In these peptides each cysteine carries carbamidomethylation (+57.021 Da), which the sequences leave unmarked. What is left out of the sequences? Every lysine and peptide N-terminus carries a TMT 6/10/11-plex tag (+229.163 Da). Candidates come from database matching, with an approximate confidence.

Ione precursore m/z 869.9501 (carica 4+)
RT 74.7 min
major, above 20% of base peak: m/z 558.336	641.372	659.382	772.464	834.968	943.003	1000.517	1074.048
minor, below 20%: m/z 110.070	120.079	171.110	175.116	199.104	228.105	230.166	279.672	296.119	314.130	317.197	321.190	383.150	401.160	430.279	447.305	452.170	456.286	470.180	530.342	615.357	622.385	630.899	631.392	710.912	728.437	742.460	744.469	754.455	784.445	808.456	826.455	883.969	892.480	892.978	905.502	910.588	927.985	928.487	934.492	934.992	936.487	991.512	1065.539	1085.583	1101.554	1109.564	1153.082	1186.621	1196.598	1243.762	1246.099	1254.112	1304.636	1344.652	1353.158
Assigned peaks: {"y1": 175.116, "y4": 456.286, "y6": 910.588, "y9++": 630.899, "y10++": 710.912, "y11++": 784.445, "y12++": 834.968, "y13++": 892.480, "y14++": 943.003, "y15++": 1000.517, "y16++": 1074.048, "y17++": 1109.564, "y18++": 1153.082, "y19++": 1196.598, "y20++": 1254.112, "y21++": 1304.636, "y22++": 1353.158, "b1": 317.197, "b2": 430.279, "b3": 558.336, "b4": 659.382, "b5": 772.464, "b8": 1085.583, "b26+++": 1101.554, "y9-NH3": 1243.762, "y9-NH3++": 622.385, "y12-NH3++": 826.455, "y13-NH3++": 883.969, "y14-NH3++": 934.492, "y15-H2O++": 991.512, "y16-NH3++": 1065.539, "y22-NH3++": 1344.652, "b4-H2O": 641.372, "b5-H2O": 754.455, "a3": 530.342, "a5": 744.469, "int(PT-CO)": 171.110, "int(PT)": 199.104, "int(PTD-H2O)": 296.119, "int(PTD)": 314.130, "int(PTDS)": 401.160, "immonium F": 120.079, "cleaved tag": 230.166, "y13++ isotope": 892.978, "y14-NH3++ isotope": 934.992}
Suggested sequence: SLQTLPTDSSAFDTDTFCPPRPKPLAR 99%
Theoretical neutral mass: 3475.8175 Da
Share of listed intensity explained: 86%
Backbone bonds with an ion: 21 of 26
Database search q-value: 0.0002
Protein match: Mitochondrial dynamics protein MID51 (Mief1, Q8BGV8)
Precursor neutral mass: 3475.771 Da
Stretches of unproven order: P19-R21, P22-K23, P24-A26

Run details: The origin of the sample is Mus musculus. Protease used: trypsin. For these measurements the instrument was Orbitrap Exploris 240 and fragmentation was done by HCD.